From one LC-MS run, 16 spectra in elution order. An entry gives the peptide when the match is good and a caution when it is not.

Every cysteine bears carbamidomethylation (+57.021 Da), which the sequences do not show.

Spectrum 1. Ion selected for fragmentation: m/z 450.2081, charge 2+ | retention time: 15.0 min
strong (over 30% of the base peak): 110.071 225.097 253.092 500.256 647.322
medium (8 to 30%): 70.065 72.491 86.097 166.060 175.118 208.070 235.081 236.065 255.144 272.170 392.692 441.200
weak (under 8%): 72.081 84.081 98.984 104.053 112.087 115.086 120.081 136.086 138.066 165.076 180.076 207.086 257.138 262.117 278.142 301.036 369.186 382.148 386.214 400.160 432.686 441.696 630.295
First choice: DHFNNPR [confident]
Protein match: Iron-sulfur cluster assembly scaffold protein IscU (iscU, A0A0K2GID4)
Peak assignments: 70.065 = P immonium, 110.071 = H immonium, 112.087 = R-NH3 immonium, 120.081 = F immonium, 175.118 = y1, 225.097 = a2, 235.081 = b2-H2O, 253.092 = b2, 255.144 = y2-NH3, 262.117 = internal-FN, 272.170 = y2, 369.186 = y3-NH3, 382.148 = b3-H2O, 386.214 = y3, 392.692 = y6²⁺, 400.160 = b3, 441.200 = p-H2O²⁺, 441.696 = p-NH3²⁺, 500.256 = y4, 630.295 = y5-NH3, 647.322 = y5

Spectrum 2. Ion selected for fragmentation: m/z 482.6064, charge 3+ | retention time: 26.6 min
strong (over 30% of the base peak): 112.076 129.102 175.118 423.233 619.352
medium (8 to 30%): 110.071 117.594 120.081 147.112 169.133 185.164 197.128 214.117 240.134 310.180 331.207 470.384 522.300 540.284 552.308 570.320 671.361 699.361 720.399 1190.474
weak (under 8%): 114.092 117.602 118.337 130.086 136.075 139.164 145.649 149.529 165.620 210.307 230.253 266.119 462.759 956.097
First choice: KGDK(fo)LEKPVTFR [possible] or K(fo)GDKLEKPVTFR [unlikely] or (fo)-KGDKLEKPVTFR [unlikely]
Same sequence; the site is what is uncertain.
Protein match: Rhamnogalacturonan lyase domain-containing protein (NITMOv2_3655, A0A0K2GHF5)
Peak assignments for the leading candidate: 120.081 = F immonium, 175.118 = y1, 310.180 = y5²⁺, 423.233 = y3, 462.759 = b8²⁺, 522.300 = y4, 552.308 = b5-H2O, 570.320 = b5, 619.352 = y5, 699.361 = b6

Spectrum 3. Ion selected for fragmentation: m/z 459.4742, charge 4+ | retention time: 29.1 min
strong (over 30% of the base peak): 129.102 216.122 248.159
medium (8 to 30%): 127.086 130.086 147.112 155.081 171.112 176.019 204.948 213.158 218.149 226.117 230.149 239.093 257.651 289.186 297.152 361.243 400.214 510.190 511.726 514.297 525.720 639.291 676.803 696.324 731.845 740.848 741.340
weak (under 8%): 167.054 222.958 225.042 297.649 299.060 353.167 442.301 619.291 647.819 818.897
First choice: TPGVGEHQLHINPQAAK plus a calcium ion in place of two protons (+37.947 Da), site not determined [possible]
Peak assignments: 129.102 = y1-H2O, 130.086 = y1-NH3, 147.112 = y1, 171.112 = a2, 218.149 = y2, 257.651 = y5²⁺, 289.186 = y3, 297.152 = internal-PQA, 400.214 = y4-NH3, 514.297 = y5, 731.845 = y13-H2O²⁺, 740.848 = y13²⁺, 818.897 = y15²⁺

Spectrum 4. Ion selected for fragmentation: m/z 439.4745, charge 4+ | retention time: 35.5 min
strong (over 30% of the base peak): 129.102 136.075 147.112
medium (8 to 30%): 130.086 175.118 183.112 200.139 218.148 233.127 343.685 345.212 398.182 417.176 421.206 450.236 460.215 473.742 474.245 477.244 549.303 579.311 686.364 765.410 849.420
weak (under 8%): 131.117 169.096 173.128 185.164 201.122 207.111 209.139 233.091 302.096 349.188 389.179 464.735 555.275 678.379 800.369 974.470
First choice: AKYNPAYPYHVTMAK picked at isotope +1 [confident]
Peak assignments: 129.102 = y1-H2O, 130.086 = y1-NH3, 136.075 = Y immonium, 147.112 = y1, 169.096 = internal-PA, 183.112 = b2-NH3, 200.139 = b2, 201.122 = y2-NH3, 218.148 = y2, 343.685 = y6²⁺, 349.188 = y3, 398.182 = internal-PYH, 450.236 = y4, 460.215 = b4-NH3, 464.735 = y8-H2O²⁺, 473.742 = y8²⁺, 474.245 = y8²⁺+i, 477.244 = b4, 549.303 = y5, 555.275 = y9²⁺, 686.364 = y6, 849.420 = y7

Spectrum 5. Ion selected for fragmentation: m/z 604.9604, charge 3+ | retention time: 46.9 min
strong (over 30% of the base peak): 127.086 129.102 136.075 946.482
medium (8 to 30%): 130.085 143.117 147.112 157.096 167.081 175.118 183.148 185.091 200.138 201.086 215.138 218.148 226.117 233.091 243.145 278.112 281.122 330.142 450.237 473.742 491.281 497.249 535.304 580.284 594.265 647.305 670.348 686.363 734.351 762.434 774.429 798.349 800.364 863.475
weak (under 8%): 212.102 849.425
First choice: (carb)-AKYNPSYPYHVTMAK [probable]
Peak assignments: 129.102 = y1-H2O, 130.085 = y1-NH3, 136.075 = Y immonium, 147.112 = y1, 200.138 = y2-H2O, 218.148 = y2, 226.117 = b2-NH3, 243.145 = b2, 450.237 = y4, 473.742 = y8²⁺, 497.249 = internal-PYHV, 686.363 = y6, 849.425 = y7, 946.482 = y8

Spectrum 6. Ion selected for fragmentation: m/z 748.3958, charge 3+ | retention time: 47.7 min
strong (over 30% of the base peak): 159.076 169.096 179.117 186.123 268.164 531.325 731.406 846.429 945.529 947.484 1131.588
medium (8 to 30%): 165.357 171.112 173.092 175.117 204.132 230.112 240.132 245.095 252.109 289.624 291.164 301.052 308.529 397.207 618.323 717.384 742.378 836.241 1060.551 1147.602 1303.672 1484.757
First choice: IGKPAVEPM(ox)ATALTEADDRLK picked at isotope +1 [probable]
Protein match: HEAT repeat domain-containing protein (NITMOv2_4495, A0A0K2GJ17)
Peak assignments: 171.112 = b2, 268.164 = internal-PAV, 397.207 = internal-PAVE, 531.325 = y4, 717.384 = y6, 742.378 = p-NH3³⁺, 846.429 = y7, 947.484 = y8, 1060.551 = y9, 1131.588 = y10, 1303.672 = y12

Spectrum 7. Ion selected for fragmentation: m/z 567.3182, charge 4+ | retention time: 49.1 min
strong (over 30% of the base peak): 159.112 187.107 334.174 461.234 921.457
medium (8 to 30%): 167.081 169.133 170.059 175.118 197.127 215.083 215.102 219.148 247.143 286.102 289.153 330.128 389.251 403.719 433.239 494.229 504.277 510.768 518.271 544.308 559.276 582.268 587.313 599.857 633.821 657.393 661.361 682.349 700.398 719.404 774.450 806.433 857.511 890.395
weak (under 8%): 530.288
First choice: RVEIYLKPVVEGHEQEALR picked at isotope +1 [possible] or AYIEAIEKHDIVIAIGPAGTGK [unlikely]
Different peptides fit this precursor.
Peak assignments for the leading candidate: 175.118 = y1, 461.234 = y8-H2O²⁺, 633.821 = y11²⁺, 661.361 = b5, 682.349 = y12²⁺, 774.450 = b6, 921.457 = y8-H2O

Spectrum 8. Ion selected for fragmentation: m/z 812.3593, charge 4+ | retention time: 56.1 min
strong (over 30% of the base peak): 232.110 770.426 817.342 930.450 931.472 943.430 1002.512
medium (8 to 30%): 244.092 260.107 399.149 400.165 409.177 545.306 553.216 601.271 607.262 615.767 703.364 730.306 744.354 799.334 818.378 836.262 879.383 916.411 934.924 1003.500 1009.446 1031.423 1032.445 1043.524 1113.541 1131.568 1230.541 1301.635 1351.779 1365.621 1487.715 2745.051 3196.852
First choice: RNADGSESVDQAMPGEN(deam)GNWSLCPQNAGRK [probable]
Protein match: Plastocyanin-like domain-containing protein (NITMOv2_3660, A0A0K2GHG0)
Peak assignments: 244.092 = internal-DQ, 399.149 = internal-PGEN(deam), 400.165 = b8-H2O²⁺, 409.177 = b8²⁺, 545.306 = y5, 601.271 = b6, 607.262 = b12-NH3²⁺, 615.767 = b12²⁺, 730.306 = b7, 744.354 = y13²⁺, 770.426 = y7, 799.334 = b8-H2O, 817.342 = b8, 916.411 = b9, 930.450 = y8, 934.924 = y17-NH3²⁺, 943.430 = y17²⁺, 1031.423 = b10, 1043.524 = y9, 1113.541 = y10-NH3, 1230.541 = b12, 1487.715 = y13

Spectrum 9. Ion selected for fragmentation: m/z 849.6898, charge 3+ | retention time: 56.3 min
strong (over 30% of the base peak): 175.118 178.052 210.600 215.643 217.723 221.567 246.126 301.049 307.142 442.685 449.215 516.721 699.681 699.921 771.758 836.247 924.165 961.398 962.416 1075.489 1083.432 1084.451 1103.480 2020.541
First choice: ERQETAMDAASCISCGACVAACK picked at isotope +1 [probable]
Protein match: Succinate dehydrogenase/fumarate reductase, Fe-S protein subunit (sdhB, A0A0K2GJ86)
Peak assignments: 307.142 = y2, 449.215 = y4, 516.721 = b9²⁺, 961.398 = b8, 1083.432 = y10, 1103.480 = b10

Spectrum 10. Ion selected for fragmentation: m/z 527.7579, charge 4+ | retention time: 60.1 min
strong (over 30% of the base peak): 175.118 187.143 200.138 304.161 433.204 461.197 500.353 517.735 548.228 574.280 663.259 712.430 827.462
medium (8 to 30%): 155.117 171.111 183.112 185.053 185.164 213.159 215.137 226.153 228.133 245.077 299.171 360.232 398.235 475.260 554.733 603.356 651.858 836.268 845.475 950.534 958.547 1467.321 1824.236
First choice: LM(ox)HGEEAHLLLALDDEER picked at isotope +1 [probable]
Protein match: YokE-like PH domain-containing protein (NITMOv2_0928, A0A0K2G9U2)
Peak assignments: 175.118 = y1, 304.161 = y2, 433.204 = y3, 461.197 = b8²⁺, 517.735 = b9²⁺, 548.228 = y4, 574.280 = b10²⁺, 663.259 = y5

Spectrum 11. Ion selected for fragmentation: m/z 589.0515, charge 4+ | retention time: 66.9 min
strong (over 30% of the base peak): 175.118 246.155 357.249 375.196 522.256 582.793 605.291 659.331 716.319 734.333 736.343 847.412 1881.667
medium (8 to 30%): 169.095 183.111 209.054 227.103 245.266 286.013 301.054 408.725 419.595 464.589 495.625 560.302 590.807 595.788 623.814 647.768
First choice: KLGPHVVMDDATAGLIETEEAR picked at isotope +1 [probable]
Protein match: Putative 2,3-bisphosphoglycerate-independent phosphoglycerate mutase (apgM, A0A0K2GIS0)
Peak assignments: 175.118 = y1, 246.155 = y2, 375.196 = y3, 605.291 = y5, 623.814 = b12-H2O²⁺, 659.331 = b13-H2O²⁺, 716.319 = y6-H2O, 734.333 = y6, 847.412 = y7

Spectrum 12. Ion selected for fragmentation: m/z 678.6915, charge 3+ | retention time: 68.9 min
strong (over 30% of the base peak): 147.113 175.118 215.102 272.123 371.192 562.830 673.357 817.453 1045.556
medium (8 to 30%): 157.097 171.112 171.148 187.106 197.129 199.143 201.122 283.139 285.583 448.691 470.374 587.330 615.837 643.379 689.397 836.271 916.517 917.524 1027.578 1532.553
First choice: GDVVVAFN(deam)GKEVQSVSQLR picked at isotope +1 [probable]
Protein match: Putative periplasmic serine endoprotease DegP-like (htrA, A0A0K2GGK4)
Peak assignments: 171.112 = internal-VA, 171.148 = internal-VV-CO, 175.118 = y1, 187.106 = internal-SV, 199.143 = internal-VV, 215.102 = internal-DV, 272.123 = b3, 371.192 = b4, 587.330 = y10²⁺, 615.837 = y11²⁺, 673.357 = y12²⁺, 689.397 = y6, 817.453 = y7, 916.517 = y8, 917.524 = y8+i, 1045.556 = y9

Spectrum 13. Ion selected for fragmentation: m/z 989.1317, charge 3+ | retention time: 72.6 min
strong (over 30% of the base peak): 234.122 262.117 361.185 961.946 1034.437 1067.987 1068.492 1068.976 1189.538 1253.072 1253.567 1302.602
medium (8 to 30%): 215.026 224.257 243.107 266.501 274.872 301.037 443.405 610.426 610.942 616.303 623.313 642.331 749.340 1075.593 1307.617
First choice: NFVVGANQPDTHYVDANLDRDFSVDR picked at isotope +1 [probable]
Protein match: Proline--tRNA ligase (proS, A0A0K2GAC6)
Peak assignments: 234.122 = a2, 243.107 = internal-NQ, 262.117 = b2, 361.185 = b3, 623.313 = y5, 961.946 = y16²⁺, 1067.987 = y18²⁺, 1068.492 = y18²⁺+i, 1253.072 = y22²⁺, 1253.567 = y22²⁺+i, 1302.602 = y23²⁺, 1307.617 = y11

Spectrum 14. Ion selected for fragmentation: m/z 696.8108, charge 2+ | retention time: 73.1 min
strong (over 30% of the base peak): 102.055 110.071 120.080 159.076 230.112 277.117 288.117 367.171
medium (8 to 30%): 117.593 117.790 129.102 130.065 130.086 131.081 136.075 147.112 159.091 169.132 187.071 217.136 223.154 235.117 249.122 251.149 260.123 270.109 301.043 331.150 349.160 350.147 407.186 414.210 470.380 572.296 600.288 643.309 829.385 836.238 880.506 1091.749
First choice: TGEFEWYIHPN [confident]
Protein match: Plastocyanin-like domain-containing protein (NITMOv2_3660, A0A0K2GHG0)
Peak assignments: 102.055 = E immonium, 110.071 = H immonium, 120.080 = F immonium, 131.081 = a2, 136.075 = Y immonium, 159.076 = b2, 159.091 = W immonium, 187.071 = internal-GE, 223.154 = internal-IH-CO, 230.112 = y2, 235.117 = internal-HP, 249.122 = internal-EF-CO, 251.149 = internal-IH, 260.123 = a3, 270.109 = b3-H2O, 277.117 = internal-EF, 288.117 = b3, 349.160 = y3-H2O, 350.147 = y3-NH3, 367.171 = y3, 414.210 = internal-YIH, 600.288 = internal-WYIH, 643.309 = y5, 829.385 = y6

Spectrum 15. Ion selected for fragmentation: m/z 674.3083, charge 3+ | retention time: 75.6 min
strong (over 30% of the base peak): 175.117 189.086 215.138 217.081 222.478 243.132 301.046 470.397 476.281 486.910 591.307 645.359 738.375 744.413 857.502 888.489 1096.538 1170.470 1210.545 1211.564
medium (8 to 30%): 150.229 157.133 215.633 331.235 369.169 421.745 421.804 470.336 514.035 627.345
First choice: SEMSTFKDEDIFN(deam)TISR [probable]
Protein match: Putative dihem cytochrome c (NITMOv2_0741, A0A0K2G990)
Peak assignments: 175.117 = y1, 189.086 = a2, 215.138 = internal-TI, 217.081 = b2, 476.281 = y4, 591.307 = y5, 738.375 = y6, 1210.545 = y10

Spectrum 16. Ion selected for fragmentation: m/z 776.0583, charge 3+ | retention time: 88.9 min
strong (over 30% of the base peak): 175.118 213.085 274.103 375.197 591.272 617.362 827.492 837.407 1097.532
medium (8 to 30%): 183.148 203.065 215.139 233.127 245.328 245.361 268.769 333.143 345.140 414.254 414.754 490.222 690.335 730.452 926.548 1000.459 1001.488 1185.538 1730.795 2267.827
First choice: SDAAYGEYKDIADVPITLIDR picked at isotope +1 [probable]
Protein match: inorganic diphosphatase (ppa, A0A0K2GBL8)
Peak assignments: 175.118 = y1, 203.065 = b2, 274.103 = b3, 345.140 = b4, 414.254 = y7²⁺, 414.754 = y7²⁺+i, 617.362 = y5, 730.452 = y6, 827.492 = y7

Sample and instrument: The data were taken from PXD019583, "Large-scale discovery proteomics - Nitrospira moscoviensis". Sample organism: Nitrospira moscoviensis. Conditions of this sample: run type: fraction series; strain: M-1; genome: NZ_CP011801.1; material: cells; medium: NOB mineral salts medium with nitrite; setting: membrane bioreactor, steady state; extract: soluble protein fraction, high pH reversed-phase fractionated; fraction: high pH fraction 4. Proteolytic enzyme: trypsin. Instrument of acquisition: Q Exactive.